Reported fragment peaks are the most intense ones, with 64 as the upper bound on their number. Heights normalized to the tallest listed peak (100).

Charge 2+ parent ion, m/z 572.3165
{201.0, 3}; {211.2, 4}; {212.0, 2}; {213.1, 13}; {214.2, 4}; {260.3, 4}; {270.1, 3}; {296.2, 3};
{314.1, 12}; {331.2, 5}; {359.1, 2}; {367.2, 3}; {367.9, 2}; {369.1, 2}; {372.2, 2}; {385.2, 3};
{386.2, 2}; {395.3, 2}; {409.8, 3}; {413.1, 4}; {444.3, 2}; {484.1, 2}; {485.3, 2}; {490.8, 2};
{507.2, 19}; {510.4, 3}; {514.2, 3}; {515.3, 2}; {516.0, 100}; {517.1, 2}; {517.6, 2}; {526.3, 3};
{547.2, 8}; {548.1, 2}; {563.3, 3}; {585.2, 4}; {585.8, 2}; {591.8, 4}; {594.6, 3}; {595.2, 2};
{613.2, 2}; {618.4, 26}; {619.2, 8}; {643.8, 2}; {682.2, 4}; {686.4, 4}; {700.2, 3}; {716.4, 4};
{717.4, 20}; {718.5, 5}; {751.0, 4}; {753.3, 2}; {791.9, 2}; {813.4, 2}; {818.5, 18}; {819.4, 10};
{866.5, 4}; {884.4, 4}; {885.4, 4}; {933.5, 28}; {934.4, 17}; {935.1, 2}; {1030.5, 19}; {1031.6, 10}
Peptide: IPDTVASEAIK
Chance of being right: 99%
Formula: C50H86N12O18; Monoisotopic mass: 1142.6183 Da; Precursor error: +0.1 ppm; Explained intensity: 65%; Bond coverage: 7 of 10; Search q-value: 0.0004; Stretches of unproven order: A6-E8, I10-K11
Fragment assignments:
- 516.0: y10²⁺
- 933.5: y9
- 618.4: y6
- 717.4: y7
- 1030.5: y10
- 818.5: y8
- 934.4: y9 iso1
- 1031.6: y10 iso1
- 819.4: y8 iso1
- 619.2: y6 iso1
- 718.5: y7 iso1
- 331.2: y3
- 260.3: y2
- 211.2: b2
- 866.5: b9-H2O
- 884.4: b9
- 563.3: p-H2O²⁺
- 526.3: b5
- 409.8: y8²⁺
- 813.4: b8

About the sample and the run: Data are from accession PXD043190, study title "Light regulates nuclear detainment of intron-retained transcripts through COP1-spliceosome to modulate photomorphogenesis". In terms of species, the sample is from Arabidopsis thaliana. Sample conditions: genotype: DCS6 overexpression (YFP tag); treatment: immunoprecipitation bait DCS6 (YFP tag). Enzyme: trypsin. MS2 spectra: HCD, acquired on Orbitrap Fusion. Fragment m/z values are accurate only to about 0.5.